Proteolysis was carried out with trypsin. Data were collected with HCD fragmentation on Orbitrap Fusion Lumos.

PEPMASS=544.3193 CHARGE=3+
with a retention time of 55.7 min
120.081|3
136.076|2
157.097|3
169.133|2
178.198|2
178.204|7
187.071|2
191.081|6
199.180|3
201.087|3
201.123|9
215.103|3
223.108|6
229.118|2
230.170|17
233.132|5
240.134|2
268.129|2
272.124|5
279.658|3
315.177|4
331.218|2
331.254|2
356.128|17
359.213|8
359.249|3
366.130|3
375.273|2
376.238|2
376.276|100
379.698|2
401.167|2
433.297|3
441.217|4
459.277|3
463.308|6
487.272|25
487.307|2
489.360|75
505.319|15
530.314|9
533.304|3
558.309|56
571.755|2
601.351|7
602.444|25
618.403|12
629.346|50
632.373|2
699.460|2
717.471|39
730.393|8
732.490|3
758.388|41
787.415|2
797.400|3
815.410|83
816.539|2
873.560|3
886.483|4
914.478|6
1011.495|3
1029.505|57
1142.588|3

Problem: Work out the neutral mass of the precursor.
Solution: Mass (neutral) 1629.936 Da, computed as (m/z − 1.00728) × 3.

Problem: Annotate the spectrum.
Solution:
mz,ion
376.276,y1+ +K(+229.16)
489.360,y2+ +I
602.444,y3+ +L
717.471,y4+ +D
816.539,y5+ +V
873.560,y6+ +G
359.213,b1+ +(+229.16)-E
487.272,b2+ +Q
558.309,b3+ +A
629.346,b4+ +A
758.388,b5+ +E
815.410,b6+ +G
914.478,b7+ +V
1029.505,b8+ +D
1142.588,b9+ +L
359.249,y1-NH3+
699.460,y4-H2O+
797.400,b6-H2O+
1011.495,b8-H2O+
331.218,a1+
459.277,a2+
530.314,a3+
601.351,a4+
730.393,a5+
787.415,a6+
886.483,a7+
157.097,int(GV)
187.071,int(EG)
201.087,int(AE)
201.123,int(DL-CO)
215.103,int(VD)
229.118,int(DL)
272.124,int(AAE)
401.167,int(EGVD)
230.170,cleaved tag

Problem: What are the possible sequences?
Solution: (+229.16)-EQAAEGVDLIK(+229.16)
Posterior probability: 0.99

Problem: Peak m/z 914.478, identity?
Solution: m/z 914.478 is labelled b7+, which refers to the first 7 residues (EQAAEGV), charge 1+.

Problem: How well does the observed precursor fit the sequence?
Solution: We calculate m/z 544.3187, so the error is +1.1 ppm.